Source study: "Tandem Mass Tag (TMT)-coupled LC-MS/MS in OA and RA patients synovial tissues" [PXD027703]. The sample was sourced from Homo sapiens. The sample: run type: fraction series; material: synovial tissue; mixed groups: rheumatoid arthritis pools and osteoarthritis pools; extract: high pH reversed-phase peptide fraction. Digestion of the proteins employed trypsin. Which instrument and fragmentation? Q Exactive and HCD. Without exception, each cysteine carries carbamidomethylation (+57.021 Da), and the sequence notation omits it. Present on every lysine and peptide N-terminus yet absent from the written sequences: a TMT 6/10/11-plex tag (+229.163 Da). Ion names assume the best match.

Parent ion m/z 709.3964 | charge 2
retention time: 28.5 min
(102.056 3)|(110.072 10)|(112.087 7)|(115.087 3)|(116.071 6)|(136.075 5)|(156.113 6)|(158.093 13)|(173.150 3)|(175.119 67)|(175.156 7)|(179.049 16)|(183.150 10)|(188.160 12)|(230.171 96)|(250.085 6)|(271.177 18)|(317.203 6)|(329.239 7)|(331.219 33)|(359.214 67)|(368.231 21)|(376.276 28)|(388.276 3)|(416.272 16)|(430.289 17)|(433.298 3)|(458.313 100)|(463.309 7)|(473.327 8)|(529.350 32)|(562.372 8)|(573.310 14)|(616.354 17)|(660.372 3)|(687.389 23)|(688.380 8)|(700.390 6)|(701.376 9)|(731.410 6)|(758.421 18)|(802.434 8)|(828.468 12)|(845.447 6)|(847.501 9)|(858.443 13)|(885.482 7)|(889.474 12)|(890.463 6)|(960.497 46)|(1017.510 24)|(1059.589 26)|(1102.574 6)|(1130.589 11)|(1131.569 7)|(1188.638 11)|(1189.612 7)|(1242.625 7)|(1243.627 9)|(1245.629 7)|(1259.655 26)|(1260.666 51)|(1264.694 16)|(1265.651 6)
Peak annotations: 175.12: y1; 458.31: y4; 660.37: y6; 731.41: y7; 802.43: y8; 889.47: y9; 1059.59: y11; 359.21: b1; 616.35: b4; 687.39: b5; 758.42: b6; 845.45: b7; 960.50: b8; 1017.51: b9; 1130.59: b10; 158.09: y1-NH3; 271.18: y2-NH3; 331.22: a1; 430.29: a2; 700.39: p-H2O^2; 102.06: immonium E; 112.09: immonium R-NH3; 230.17: tag ion
Putative peptide: EVASAASDGLLR
Estimated confidence: 99%
Molecular formula: C57[13C]4H105N16[15N]O21 | Theoretical neutral mass: 1416.7775 Da | Precursor mass error: +0.5 ppm | Matched intensity: 58% | Bond coverage: 10 of 11 | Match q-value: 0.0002 | From protein: Pleckstrin homology domain-containing family O member 2 (PLEKHO2, Q8TD55) | Residues: 161-172 | Measured neutral mass: 1416.778 Da | Order taken from the database: V2-A3